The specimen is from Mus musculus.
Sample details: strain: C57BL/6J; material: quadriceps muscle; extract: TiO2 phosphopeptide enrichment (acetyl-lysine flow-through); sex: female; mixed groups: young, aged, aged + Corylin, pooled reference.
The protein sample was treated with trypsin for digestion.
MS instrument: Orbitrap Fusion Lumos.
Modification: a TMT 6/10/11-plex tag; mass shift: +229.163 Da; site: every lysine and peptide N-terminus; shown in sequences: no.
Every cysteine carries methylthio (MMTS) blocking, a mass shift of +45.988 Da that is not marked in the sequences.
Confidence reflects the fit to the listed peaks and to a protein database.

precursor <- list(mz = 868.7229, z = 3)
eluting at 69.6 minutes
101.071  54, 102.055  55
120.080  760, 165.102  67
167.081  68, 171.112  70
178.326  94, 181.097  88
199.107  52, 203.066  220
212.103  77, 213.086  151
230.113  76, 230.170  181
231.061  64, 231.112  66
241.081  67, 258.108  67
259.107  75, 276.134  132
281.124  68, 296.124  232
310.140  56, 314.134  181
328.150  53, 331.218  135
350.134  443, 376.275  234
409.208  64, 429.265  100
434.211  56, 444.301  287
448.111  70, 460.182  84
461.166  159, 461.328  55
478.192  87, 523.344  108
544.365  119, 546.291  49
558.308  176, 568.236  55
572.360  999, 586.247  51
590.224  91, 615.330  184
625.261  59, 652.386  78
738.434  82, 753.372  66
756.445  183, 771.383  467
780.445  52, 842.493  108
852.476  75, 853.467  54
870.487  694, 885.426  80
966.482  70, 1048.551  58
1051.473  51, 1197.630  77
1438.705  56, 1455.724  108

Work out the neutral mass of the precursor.
In daltons, 2603.147, from (m/z − 1.00728) × 3.

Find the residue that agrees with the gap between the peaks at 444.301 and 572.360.
Gap: 128.059 | Match: glutamine (Q) | Residue mass: 128.059

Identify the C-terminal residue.
Aspartate, D.

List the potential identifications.
TLQPSNPTEGSNPDTLFQFS(+79.97)D (90%)

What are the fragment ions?
- 448.111: y3 +FS(+79.97)D
- 331.218: b1 +T
- 444.301: b2 +L
- 572.360: b3 +Q
- 756.445: b5 +PS
- 870.487: b6 +N
- 1197.630: b9 +PTE
- 1455.724: b12 +GSN
- 203.066: y2-H3PO4
- 350.134: y3-H3PO4
- 478.192: y4-H3PO4
- 625.261: y5-H3PO4
- 1051.473: y9-H3PO4
- 652.386: b4-NH3
- 738.434: b5-H2O
- 852.476: b6-H2O
- 853.467: b6-NH3
- 1438.705: b12-NH3
- 544.365: a3
- 842.493: a6
- 171.112: int PT-CO
- 181.097: int PT-H2O
- 199.107: int PT
- 212.103: int NP
- 213.086: int PD
- 276.134: int FQ
- 296.124: int PDT-H2O
- 310.140: int PTE-H2O
- 314.134: int PDT
- 328.150: int PTE
- 586.247: int PTEGSN
- 101.071: Q immonium
- 102.055: E immonium
- 120.080: F immonium
- 230.170: tag ion